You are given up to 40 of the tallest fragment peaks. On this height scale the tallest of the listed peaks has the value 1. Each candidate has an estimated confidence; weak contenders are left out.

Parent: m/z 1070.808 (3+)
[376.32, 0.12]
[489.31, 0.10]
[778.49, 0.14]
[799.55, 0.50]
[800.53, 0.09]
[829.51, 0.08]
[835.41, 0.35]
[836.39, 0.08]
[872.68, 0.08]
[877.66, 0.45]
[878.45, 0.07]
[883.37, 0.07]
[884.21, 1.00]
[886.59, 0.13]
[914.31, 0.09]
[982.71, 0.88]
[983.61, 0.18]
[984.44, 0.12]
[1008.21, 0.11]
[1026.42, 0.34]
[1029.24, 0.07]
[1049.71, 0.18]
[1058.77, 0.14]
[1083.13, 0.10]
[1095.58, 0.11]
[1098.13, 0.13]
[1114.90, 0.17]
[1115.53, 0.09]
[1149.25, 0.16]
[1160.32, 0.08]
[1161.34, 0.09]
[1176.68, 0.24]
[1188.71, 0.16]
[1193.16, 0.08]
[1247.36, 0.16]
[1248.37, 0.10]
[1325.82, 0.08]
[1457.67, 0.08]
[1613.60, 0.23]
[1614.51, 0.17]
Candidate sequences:
#1 (ac)-MEDSM(ox)DM(ox)DMSPLRPQNYLFGC(cam)ELK(tmt), 40%
#2 (ac)-M(ox)EDSM(ox)DMDMSPLRPQNYLFGC(cam)ELK(tmt), 40%
#3 (ac)-M(ox)EDSMDM(ox)DMSPLRPQNYLFGC(cam)ELK(tmt), 15%
Protein match: Nucleophosmin (NPM1, P06748); Species: Homo sapiens; Measured neutral mass: 3209.402 Da
Identified fragments for the first candidate: {"y14 2+": 982.71, "y11 2+": 799.55, "y12 2+": 877.66, "y5": 835.41, "y15 2+": 1026.42, "b13": 1613.60, "b13 isotope": 1614.51, "b18 2+": 1114.90, "y17 2+": 1149.25, "b10": 1247.36, "b19 2+": 1188.71, "b17 2+": 1058.77, "y4": 778.49, "y1": 376.32, "y7": 1095.58, "b10 isotope": 1248.37, "y2": 489.31, "b7": 914.31, "b9": 1160.32, "y5 isotope": 836.39, "b8": 1029.24}

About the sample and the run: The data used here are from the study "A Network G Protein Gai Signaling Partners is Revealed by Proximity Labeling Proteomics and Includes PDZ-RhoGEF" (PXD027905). The sample comes from Homo sapiens. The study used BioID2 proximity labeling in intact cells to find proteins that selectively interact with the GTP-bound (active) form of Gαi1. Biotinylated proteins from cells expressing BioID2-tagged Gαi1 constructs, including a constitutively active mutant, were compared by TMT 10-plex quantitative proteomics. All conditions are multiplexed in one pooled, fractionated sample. The peptides come from proteins digested with trypsin. Fragmentation was carried out by CID, with Orbitrap Fusion as the instrument. Fragments were measured at unit resolution, so match them within 0.5 m/z.